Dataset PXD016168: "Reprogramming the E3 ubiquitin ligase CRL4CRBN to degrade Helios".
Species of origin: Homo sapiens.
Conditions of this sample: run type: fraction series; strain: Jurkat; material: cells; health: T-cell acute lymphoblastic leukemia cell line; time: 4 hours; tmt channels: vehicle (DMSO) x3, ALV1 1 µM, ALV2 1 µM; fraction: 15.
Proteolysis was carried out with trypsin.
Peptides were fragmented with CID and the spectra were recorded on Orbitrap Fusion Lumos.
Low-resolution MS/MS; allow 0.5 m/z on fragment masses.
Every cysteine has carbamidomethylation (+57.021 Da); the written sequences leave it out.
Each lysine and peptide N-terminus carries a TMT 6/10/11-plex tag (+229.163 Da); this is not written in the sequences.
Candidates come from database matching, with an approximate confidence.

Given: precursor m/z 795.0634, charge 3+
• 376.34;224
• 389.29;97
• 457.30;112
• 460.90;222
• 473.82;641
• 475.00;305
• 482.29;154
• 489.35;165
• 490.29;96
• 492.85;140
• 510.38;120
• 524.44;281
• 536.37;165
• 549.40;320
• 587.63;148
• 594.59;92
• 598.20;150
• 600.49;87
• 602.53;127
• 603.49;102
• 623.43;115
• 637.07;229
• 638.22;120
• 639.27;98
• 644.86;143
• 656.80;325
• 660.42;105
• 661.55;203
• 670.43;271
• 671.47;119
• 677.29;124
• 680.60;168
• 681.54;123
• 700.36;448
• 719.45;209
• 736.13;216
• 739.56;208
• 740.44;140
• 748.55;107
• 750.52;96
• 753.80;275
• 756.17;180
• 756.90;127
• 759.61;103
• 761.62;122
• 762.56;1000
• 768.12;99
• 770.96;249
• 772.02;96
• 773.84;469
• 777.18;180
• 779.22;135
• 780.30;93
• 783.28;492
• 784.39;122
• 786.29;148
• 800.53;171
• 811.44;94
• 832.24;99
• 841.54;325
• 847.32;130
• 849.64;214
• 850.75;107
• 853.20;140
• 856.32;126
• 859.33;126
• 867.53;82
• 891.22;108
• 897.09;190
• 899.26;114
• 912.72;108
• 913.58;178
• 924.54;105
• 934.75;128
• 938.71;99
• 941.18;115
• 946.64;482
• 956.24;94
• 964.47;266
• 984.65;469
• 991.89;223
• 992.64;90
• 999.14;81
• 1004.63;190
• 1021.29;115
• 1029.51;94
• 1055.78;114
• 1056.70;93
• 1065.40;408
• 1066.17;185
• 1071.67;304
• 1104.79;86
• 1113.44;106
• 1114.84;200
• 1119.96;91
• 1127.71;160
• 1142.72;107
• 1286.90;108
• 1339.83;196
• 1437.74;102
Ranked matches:
* EQLAELASGQT[Phospho]PPESFLTR, likely
* EQLAELAS[Phospho]GQTPPESFLTR, long shot
The site of the modification is ambiguous.
From protein: Kinesin-like protein KIF15 (KIF15, Q9NS87)
Protein positions: 389-407
Species: Homo sapiens
Neutral mass: 2382.168 Da
Fragment assignments under the best match: 389.29 [y3]; 473.82 [y8(2+)]; 536.37 [y4]; 600.49 [b3]; 623.43 [y5]; 656.80 [y11(2+)]; 670.43 [b11-H3PO4(2+)]; 700.36 [y12(2+)]; 736.13 [y13(2+)]; 762.56 [parent-H3PO4(3+)]; 800.53 [b5]; 832.24 [b14-H3PO4(2+)]; 849.64 [y7]; 850.75 [y7 isotope]; 913.58 [b6]; 924.54 [b15(2+)]; 946.64 [y8]; 984.65 [b7]; 1071.67 [b8]; 1127.71 [y9]; 1339.83 [b11-H3PO4]; 1437.74 [b11]